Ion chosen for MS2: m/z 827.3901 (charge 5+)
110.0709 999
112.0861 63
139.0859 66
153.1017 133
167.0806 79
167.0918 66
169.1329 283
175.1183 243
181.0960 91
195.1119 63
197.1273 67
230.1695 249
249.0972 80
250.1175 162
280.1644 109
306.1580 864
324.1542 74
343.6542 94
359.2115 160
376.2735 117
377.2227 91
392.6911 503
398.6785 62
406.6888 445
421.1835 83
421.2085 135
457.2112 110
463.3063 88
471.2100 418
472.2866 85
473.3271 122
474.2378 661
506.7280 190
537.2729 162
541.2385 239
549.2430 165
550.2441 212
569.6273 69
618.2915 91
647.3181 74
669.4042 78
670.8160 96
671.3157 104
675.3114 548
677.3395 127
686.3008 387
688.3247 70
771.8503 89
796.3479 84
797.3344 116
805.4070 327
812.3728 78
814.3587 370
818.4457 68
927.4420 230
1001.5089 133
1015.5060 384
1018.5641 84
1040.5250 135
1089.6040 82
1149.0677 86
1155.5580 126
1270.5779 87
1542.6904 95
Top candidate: [TMT6plex]-EN[Deamidated]GS[Phospho]GHEASLQLRPPPEPSTPVSGQDDLIQHQDMR
Estimated confidence: good, 90%
Modifications: a TMT 6/10/11-plex tag on the N-terminus, deamidation on N2 and phosphorylation on S4
Formula: C167[13C]4H272N50[15N]O64PS
Error: -0.5 ppm
Cleavages seen: 13 of 34
Source protein: Cyclin-dependent kinase 13 (CDK13, Q14004)
Location: 1207-1241
Neutral mass: 4131.914 Da
Peak labels:
110.0709 → immonium H
112.0861 → immonium R-NH3
169.1329 → internal-PV-CO
175.1183 → y1
195.1119 → internal-PP
197.1273 → internal-PV
230.1695 → cleaved tag
306.1580 → y2
324.1542 → internal-PPE
343.6542 → y5^2
359.2115 → b1
398.6785 → y6-H2O^2
421.1835 → y3
421.2085 → internal-PPPE
457.2112 → b2-NH3
474.2378 → b2
541.2385 → b9-H3PO4^2
549.2430 → y4
686.3008 → y5
771.8503 → y13^2
796.3479 → y6-H2O
797.3344 → y6-NH3
812.3728 → y14-H2O^2
814.3587 → y6
927.4420 → y7
1040.5250 → y8
1149.0677 → b20-H3PO4^2
1155.5580 → y9
1270.5779 → y10
1542.6904 → y13

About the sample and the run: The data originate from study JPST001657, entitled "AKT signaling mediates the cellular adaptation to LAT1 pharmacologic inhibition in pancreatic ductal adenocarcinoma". Sample from Homo sapiens. Proteins were subjected to digestion with trypsin. Run on Q Exactive.